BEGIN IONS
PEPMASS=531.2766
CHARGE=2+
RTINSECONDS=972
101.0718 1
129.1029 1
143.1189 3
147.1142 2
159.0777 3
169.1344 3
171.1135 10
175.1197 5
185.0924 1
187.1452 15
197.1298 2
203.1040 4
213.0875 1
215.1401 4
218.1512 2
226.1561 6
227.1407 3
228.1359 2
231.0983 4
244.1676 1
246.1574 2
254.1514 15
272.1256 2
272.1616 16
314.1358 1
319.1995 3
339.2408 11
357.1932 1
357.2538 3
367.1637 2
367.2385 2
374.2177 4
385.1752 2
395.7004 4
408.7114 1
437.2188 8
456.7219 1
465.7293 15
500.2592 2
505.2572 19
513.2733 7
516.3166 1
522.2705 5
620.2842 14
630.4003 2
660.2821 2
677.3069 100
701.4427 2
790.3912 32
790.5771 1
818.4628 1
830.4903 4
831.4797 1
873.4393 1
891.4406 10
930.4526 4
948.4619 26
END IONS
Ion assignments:
y1+	175.1197
y2+	246.1574
y3+	374.2177
y4+	505.2572
y5+	620.2842
y6+	677.3069
y7+	790.3912
y7++	395.7004
y8+	891.4406
y9+	948.4619
b2+	171.1135
b3+	272.1616
y3-NH3+	357.1932
y6-NH3+	660.2821
y8-H2O++	437.2188
y9-H2O+	930.4526
y9-H2O++	465.7293
b3-H2O+	254.1514
b4-H2O+	367.2385
a2+	143.1189
a3+	244.1676
precursor-H2O++	522.2705
int(GT)	159.0777
int(TL-CO)	187.1452
int(TL-H2O)	197.1298
int(TL)	215.1401
imm Q	101.0718
Peptide: LGTLGDMQAR (99%)
PTMs: none; Molecular formula: C43H76N14O15S; Theoretical neutral mass: 1060.5335 Da; Precursor mass error: +4.8 ppm; Share of listed intensity explained: 81%; Cleavages seen: 9 of 9; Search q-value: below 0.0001; Protein: FAD-dependent pyridine nucleotide-disulfide oxidoreductase (DEACI_0789, A0A8S0WHM5); Location: 323-332; Measured neutral mass: 1060.539 Da; Order taken from the database: none

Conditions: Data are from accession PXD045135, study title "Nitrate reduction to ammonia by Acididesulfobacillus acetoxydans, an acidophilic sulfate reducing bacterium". The sample originates from Acididesulfobacillus acetoxydans. Peptides were produced with trypsin as the protease. Peptides were fragmented with HCD and the spectra were recorded on Orbitrap Exploris 480.